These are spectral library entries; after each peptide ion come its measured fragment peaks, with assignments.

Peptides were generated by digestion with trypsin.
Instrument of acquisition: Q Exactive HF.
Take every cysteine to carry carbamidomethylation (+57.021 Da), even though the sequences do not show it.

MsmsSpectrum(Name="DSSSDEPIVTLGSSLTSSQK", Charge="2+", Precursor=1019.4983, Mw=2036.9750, ms2={129.10: (450, "y1-H2O"), 174.16: 855, 183.15: (75, "int. PI-CO"), 211.14: (71, "int. PI"), 245.08: (84, "int. DE"), 272.09: (143, "b3-H2O"), 290.10: (66, "b3"), 310.21: (116, "int. PIV"), 332.11: (90, "int. SDE"), 359.12: (79, "b4-H2O"), 362.20: (98, "y3"), 419.14: (74, "int. SSDE"), 449.23: (132, "y4"), 474.15: (112, "b5-H2O"), 492.16: (90, "b5"), 550.28: (165, "y5"), 585.18: 82, 603.19: (145, "b6-H2O"), 621.20: (209, "b6"), 663.37: (71, "y6"), 709.40: (127, "y14++"), 750.40: (122, "y7"), 831.33: (101, "b8"), 837.43: (151, "y8"), 869.42: 89, 870.91: 66, 883.90: 65, 884.40: 89, 894.45: (710, "y9"), 906.91: 75, 930.40: (116, "b9"), 948.48: 77, 979.98: 113, 980.48: 173, 1007.54: (320, "y10"), 1090.57: (86, "y11-H2O"), 1108.58: (1000, "y11"), 1207.65: (413, "y12"), 1320.74: (85, "y13"), 1417.79: (850, "y14")})
Chance of being right: 0.99